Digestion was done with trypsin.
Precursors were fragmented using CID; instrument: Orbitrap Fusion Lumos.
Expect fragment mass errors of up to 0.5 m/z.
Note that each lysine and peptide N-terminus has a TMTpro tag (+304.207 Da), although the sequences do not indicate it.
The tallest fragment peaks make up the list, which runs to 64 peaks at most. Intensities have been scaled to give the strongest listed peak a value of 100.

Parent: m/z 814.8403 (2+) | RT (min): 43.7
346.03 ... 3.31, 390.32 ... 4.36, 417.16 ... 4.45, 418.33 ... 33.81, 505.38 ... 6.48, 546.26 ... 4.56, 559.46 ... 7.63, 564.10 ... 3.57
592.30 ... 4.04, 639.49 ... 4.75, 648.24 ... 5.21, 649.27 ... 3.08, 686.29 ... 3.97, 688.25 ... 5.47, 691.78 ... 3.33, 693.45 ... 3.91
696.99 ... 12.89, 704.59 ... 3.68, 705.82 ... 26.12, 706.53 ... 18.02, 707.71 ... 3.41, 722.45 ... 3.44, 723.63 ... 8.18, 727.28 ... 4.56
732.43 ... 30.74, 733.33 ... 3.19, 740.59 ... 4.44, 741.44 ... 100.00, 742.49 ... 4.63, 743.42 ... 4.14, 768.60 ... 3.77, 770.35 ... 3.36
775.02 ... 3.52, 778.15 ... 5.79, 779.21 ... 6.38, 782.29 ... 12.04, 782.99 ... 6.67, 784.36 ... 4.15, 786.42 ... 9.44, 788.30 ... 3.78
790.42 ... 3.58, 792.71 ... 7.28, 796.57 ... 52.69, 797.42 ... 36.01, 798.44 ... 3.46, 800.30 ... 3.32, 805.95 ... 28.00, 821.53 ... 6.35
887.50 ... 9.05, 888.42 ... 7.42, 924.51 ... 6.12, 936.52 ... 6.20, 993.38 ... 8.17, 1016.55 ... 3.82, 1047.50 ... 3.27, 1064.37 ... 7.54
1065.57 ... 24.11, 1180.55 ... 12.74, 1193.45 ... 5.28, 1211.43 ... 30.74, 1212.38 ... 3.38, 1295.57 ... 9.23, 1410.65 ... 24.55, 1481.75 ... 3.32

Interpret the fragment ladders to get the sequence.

With a charge of 2+, the precursor at m/z 814.8403 amounts to 1627.666 Da as a neutral molecule.

b ions, from the N-terminus, starting at a proton (1.007):
b1 418.33: +417.32 = L/I with the terminal +304.21
b2 505.38: +87.05 = S
b3 592.30: +86.92 = S
b4 706.53: +114.23 = N
b5 821.53: +115.00 = D
b6 936.52: +114.99 = D
b7 1065.57: +129.05 = E
b8 1180.55: +114.98 = D
b9 1295.57: +115.02 = D
b10 1410.65: +115.08 = D
b11 1481.75: +71.10 = A
Gap from the last b ion to MH+ - H2O: 128.91 = E

We match the spectrum to ISSNDDEDDDAE, calculated mass 1627.666 Da. The ladders do not distinguish L from I.

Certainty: 99%
Ions assigned:
390.32 a1
418.33 b1
505.38 b2
546.26 y5-H2O
564.10 y5
592.30 b3
706.53 b4
707.71 b4 isotope
805.95 precursor-H2O²⁺
821.53 b5
936.52 b6
1047.50 b7-H2O
1065.57 b7
1180.55 b8
1193.45 y11-H2O
1211.43 y11
1212.38 y11 isotope
1295.57 b9
1410.65 b10
1481.75 b11